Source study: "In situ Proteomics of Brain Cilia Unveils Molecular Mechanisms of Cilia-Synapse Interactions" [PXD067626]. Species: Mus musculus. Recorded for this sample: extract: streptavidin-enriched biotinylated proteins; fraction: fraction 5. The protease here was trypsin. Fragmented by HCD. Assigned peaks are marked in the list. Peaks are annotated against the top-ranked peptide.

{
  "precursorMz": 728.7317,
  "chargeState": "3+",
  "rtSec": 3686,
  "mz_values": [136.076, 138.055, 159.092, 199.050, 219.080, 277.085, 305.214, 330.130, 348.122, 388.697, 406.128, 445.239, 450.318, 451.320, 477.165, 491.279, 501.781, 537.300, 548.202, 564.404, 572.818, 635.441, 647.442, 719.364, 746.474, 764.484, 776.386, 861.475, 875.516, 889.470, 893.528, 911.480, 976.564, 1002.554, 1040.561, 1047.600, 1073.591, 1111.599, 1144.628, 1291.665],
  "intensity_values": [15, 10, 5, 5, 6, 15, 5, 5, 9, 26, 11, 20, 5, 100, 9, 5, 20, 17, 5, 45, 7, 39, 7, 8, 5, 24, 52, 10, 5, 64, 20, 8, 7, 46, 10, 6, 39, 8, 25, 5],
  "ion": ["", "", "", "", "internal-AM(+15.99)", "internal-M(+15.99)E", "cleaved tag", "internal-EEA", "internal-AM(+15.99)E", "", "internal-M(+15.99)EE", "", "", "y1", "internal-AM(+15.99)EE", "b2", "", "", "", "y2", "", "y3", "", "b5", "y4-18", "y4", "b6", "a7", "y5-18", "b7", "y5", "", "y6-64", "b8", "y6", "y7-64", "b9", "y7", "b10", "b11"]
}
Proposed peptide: (+304.21)-GEGGNGLLAAM(+15.99)EEAIK(+304.21), probability 0.99
Modified residues: a TMTpro tag on the N-terminus, oxidation on M11 and a TMTpro tag on K16; Explained intensity: 80%; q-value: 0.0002; Protein: Ryanodine receptor 2 (Ryr2, E9Q401); Protein positions: 2336-2351; Organism: Mus musculus